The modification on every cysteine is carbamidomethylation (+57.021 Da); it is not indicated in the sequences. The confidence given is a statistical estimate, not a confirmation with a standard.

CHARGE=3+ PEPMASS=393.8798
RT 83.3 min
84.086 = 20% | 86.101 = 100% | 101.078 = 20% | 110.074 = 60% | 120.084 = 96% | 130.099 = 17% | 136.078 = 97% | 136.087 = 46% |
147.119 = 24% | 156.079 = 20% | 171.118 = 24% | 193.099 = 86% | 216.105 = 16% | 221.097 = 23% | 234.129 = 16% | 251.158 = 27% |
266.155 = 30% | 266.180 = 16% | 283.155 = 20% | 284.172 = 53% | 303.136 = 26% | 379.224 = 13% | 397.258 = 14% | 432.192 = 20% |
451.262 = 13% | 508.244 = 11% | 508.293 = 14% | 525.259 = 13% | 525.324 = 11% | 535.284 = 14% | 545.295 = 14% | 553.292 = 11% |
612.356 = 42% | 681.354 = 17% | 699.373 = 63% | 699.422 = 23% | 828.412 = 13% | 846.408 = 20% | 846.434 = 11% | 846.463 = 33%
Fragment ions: 284.172 y2 | 397.258 y3 | 525.324 y4 | 612.356 y5 | 699.373 y6 | 846.434 y7 | 508.293 y4-NH3 | 525.259 y9-NH3^2 | 508.244 b9-H2O^2 | 110.074 immonium H | 120.084 immonium F | 136.078 immonium Y
Sequences that fit: {"LGYFSSQIHK": "almost certain"}
Modifications: none
Molecular formula: C55H82N14O15
Mass error: +7.8 ppm
Share of listed intensity explained: 40%
Cleavages seen: 6 of 9
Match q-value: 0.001
Order not shown by the fragments: L1-Y3, H9-K10

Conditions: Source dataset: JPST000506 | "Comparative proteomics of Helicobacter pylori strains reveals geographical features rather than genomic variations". The sample: organism: Helicobacter pylori. Protease used: trypsin.